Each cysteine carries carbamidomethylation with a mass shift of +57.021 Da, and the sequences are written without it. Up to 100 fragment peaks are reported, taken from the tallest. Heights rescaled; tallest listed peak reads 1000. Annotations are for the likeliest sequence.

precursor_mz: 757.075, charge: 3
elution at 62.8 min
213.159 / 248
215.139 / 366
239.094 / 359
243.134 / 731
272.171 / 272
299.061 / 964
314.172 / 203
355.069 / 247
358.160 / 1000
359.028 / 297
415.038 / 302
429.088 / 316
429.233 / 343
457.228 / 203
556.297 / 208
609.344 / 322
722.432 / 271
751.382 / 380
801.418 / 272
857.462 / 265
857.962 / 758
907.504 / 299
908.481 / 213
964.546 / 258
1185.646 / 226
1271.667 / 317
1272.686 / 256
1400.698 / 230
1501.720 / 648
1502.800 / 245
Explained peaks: 272.171 = y2 | 609.344 = y5 | 722.432 = y6 | 964.546 = y8 | 1271.667 = y11 | 1400.698 = y12 | 751.382 = y13^2 | 857.462 = y15^2 | 243.134 = b2 | 358.160 = b3 | 457.228 = b4 | 556.297 = b5 | 215.139 = a2 | 429.233 = a4 | 213.159 = int. VL | 314.172 = int. DVV
Sequences that fit:
  IEDVVLVTESGYEILSHLPR, 99%
Modifications: none | Intensity explained: 51% | Bond coverage: 11 of 19 | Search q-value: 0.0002 | Protein match: Xaa-Pro dipeptidase (NEZAVI_LOCUS4777, A0A9P0H3G8) | Residues: 457-476

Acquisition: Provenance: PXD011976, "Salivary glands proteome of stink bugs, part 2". The sample comes from Nezara viridula. The sample: material: salivary glands; sex and stage: mature female; extract: soluble protein extract, trypsin digest. Peptides were generated by digestion with trypsin. Note that the instrument was Q Exactive Plus.